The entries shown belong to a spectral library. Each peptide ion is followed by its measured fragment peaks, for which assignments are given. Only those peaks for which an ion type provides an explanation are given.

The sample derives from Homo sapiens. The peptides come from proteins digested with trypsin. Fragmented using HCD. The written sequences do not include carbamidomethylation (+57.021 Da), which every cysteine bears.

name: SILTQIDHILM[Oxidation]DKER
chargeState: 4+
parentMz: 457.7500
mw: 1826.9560
data:
  101.071: 7  # imm. Q
  110.071: 15  # imm. H
  173.128: 100  # a2
  175.119: 18  # y1
  201.123: 11  # b2
  230.113: 11  # int. TQ
  253.093: 10  # int. DH
  366.174: 9  # int. IDH
  432.255: 15  # y3
  497.275: 7  # y8-CH4SO^2
  529.275: 8  # y8^2
  547.276: 7  # y4
  630.318: 11  # y5-CH4SO
  698.846: 7  # y11-NH3^2
  743.401: 21  # y6-CH4SO
  757.881: 5  # y12^2
  807.397: 13  # y6
  856.481: 12  # y7-CH4SO
  920.477: 7  # y7
Assignment confidence: 90%

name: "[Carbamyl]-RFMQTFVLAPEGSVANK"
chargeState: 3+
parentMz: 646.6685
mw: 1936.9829
data:
  120.081: 100  # imm. F
  129.102: 62  # y1-H2O
  130.086: 16  # y1-NH3
  147.113: 21  # y1
  199.108: 17  # int. PE-CO
  227.102: 19  # int. PE
  261.156: 13  # y2
  284.123: 19  # int. PEG
  332.192: 16  # y3
  345.163: 20  # b5-H2O^2
  354.170: 16  # b5^2
  371.156: 13  # int. PEGS
  401.209: 31  # y8^2
  575.316: 30  # y6
  689.316: 23  # b5-H2O
  704.355: 22  # y7
  707.328: 42  # b5
  801.409: 75  # y8
  826.402: 26  # a6
  854.397: 71  # b6
  872.445: 16  # y9
  925.471: 41  # a7
  953.465: 74  # b7
  1066.555: 15  # b8
Assignment confidence: 99%

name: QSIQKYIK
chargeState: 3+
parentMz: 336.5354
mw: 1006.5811
data:
  101.072: 9  # a1
  129.102: 64  # y1-H2O
  130.086: 26  # y1-NH3
  136.076: 100  # imm. Y
  147.113: 42  # y1
  198.087: 9  # b2-H2O
  260.197: 15  # y2
  267.668: 9  # y4-NH3^2
  311.172: 8  # b3-H2O
  330.531: 18  # precursor-H2O^3
  331.698: 33  # y5-NH3^2
  423.261: 23  # y3
  551.359: 10  # y4
  662.390: 10  # y5-NH3
  679.415: 9  # y5
  731.371: 6  # b6-NH3
Assignment confidence: 99%